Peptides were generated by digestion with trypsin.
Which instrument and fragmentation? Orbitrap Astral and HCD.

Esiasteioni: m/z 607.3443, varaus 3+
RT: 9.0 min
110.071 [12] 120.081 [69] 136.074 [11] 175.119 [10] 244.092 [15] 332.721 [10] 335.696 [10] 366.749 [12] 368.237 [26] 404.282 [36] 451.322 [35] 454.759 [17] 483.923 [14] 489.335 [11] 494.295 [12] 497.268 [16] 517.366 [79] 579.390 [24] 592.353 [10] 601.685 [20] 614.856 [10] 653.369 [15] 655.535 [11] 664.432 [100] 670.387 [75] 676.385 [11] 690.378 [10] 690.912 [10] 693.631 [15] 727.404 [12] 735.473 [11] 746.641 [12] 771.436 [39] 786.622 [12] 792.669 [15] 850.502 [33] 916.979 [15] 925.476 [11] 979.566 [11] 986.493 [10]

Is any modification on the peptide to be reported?
Yes, this peptide has a TMTpro tag on the N-terminus.

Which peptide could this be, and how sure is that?
[+304.2071]-VLFADQATPTSPIR
Reliability: secure

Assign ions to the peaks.
120.081: immonium F, 175.119: y1, 244.092: internal DQ, 335.696: y6++, 404.282: b1, 517.366: b2, 664.432: b3, 670.387: y6, 735.473: b4, 771.436: y7, 850.502: b5